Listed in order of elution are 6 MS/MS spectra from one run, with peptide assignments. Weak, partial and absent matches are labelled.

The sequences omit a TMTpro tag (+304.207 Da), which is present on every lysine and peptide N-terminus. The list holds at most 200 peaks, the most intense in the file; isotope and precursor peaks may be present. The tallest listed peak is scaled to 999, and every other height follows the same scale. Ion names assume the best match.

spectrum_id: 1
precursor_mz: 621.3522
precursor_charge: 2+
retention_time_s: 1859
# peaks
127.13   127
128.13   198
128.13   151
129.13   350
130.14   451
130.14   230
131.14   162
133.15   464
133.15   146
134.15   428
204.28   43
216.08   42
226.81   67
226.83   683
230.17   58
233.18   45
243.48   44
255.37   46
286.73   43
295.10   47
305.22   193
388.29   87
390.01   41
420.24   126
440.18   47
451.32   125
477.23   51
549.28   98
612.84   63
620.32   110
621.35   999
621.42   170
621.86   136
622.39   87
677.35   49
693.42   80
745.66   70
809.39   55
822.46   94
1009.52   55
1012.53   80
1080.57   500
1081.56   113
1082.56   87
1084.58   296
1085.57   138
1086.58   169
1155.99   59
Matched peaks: no ion series assigned
Plausible peptides: unknown
Measured neutral mass: 1240.690 Da

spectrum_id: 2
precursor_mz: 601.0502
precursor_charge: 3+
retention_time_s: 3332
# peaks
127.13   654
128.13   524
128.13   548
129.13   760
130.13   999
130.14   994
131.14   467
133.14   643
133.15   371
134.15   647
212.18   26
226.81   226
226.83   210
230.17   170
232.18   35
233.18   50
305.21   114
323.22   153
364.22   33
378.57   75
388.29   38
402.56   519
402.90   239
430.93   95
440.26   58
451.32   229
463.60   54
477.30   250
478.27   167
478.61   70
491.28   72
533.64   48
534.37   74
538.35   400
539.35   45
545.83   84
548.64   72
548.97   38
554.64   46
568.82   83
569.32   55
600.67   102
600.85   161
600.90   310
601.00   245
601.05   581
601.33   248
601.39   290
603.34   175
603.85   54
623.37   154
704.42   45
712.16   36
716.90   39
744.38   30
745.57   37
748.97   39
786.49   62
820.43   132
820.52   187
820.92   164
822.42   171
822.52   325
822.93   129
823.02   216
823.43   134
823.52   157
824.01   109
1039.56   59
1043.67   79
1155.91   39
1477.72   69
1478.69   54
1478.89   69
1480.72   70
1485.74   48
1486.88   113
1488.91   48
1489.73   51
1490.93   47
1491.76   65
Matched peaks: no ion series assigned
Plausible peptides: none found
Measured neutral mass: 1800.129 Da

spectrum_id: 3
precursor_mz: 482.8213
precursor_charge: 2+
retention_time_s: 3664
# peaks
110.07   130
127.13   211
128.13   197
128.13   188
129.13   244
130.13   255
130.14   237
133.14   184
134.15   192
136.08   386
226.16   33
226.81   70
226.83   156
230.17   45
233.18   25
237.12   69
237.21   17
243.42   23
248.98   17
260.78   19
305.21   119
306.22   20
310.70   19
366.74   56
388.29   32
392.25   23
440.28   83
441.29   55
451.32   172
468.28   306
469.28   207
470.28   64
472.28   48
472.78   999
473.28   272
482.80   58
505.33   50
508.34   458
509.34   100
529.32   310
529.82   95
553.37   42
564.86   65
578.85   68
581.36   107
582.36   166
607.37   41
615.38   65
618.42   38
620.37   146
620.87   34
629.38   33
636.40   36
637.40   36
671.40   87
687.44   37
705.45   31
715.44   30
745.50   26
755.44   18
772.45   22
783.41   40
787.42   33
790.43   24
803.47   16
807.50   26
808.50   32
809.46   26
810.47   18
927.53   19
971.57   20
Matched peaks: no ion series assigned
Plausible peptides: none found
Measured neutral mass: 963.628 Da

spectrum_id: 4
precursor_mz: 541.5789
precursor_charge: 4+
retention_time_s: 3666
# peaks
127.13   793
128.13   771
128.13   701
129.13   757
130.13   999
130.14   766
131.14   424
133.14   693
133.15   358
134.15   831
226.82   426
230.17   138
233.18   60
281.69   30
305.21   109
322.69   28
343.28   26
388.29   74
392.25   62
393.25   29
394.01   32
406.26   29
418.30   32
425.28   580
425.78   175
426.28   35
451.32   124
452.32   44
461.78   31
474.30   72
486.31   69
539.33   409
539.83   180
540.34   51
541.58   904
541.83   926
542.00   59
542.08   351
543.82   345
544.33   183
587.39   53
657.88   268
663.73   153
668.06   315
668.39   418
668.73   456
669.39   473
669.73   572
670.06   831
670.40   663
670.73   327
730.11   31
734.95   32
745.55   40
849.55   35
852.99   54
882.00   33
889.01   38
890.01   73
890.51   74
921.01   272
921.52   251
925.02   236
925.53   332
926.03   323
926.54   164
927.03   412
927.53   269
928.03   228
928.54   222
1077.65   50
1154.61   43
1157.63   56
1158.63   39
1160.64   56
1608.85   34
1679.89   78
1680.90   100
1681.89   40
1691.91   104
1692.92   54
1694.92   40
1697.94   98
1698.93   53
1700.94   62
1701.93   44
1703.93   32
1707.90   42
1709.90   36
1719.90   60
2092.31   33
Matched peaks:
127.13	reporter ion
128.13	reporter ion
128.13	reporter ion
129.13	reporter ion
130.13	reporter ion
130.14	reporter ion
131.14	reporter ion
133.14	reporter ion
133.15	reporter ion
134.15	reporter ion
305.21	whole tag
392.25	b(1)
393.25	b(1) 13C
425.28	y(4)++
425.78	y(4)++ 13C
426.28	y(4)++ 13C2
486.31	b(3)++
539.33	y(6)++
539.83	y(6)++ 13C
540.34	y(6)++ 13C2
541.58	p++++
541.83	p++++ 13C
542.08	p++++ 13C2
543.82	b(4)++
544.33	b(4)++ 13C
657.88	b(6)++
663.73	b(9)+++
1077.65	y(6)
Plausible peptides:
1) SFKDLDLKER, likely, 80%
2) something else, unlikely, 20%
Measured neutral mass: 2162.286 Da

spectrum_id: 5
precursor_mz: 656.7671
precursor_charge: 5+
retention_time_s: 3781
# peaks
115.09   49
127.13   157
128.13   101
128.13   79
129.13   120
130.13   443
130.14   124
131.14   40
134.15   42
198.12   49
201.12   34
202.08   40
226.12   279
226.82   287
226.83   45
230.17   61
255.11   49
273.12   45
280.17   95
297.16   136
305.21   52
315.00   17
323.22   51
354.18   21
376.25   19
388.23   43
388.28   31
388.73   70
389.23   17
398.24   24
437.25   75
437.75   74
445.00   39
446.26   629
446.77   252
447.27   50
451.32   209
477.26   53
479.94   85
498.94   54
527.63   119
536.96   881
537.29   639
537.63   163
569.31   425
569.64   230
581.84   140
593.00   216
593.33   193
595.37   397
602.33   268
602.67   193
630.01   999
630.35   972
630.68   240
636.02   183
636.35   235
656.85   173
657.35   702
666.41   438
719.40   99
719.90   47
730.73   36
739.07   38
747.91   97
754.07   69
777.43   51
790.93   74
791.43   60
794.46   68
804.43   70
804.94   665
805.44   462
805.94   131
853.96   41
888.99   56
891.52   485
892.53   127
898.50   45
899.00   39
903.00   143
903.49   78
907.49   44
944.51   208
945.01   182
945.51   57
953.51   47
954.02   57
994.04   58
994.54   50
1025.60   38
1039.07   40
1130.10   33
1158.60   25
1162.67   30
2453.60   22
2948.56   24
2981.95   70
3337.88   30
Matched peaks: no ion series assigned
Plausible peptides: no peptide assigned
Measured neutral mass: 3278.799 Da

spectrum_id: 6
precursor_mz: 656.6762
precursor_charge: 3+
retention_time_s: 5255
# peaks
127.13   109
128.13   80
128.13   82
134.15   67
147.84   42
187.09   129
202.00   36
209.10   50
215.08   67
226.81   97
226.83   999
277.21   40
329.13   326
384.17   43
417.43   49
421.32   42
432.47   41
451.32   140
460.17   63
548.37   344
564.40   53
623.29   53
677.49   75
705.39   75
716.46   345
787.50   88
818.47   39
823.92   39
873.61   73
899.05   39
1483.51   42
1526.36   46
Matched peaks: no ion series assigned
Plausible peptides: unassigned
Measured neutral mass: 1967.007 Da

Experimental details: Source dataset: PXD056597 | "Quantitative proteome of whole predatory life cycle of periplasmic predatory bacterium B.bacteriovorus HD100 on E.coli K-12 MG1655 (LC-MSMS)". Species: Bdellovibrio bacteriovorus HD100. Digest: trypsin. Instrument = Orbitrap Fusion Lumos.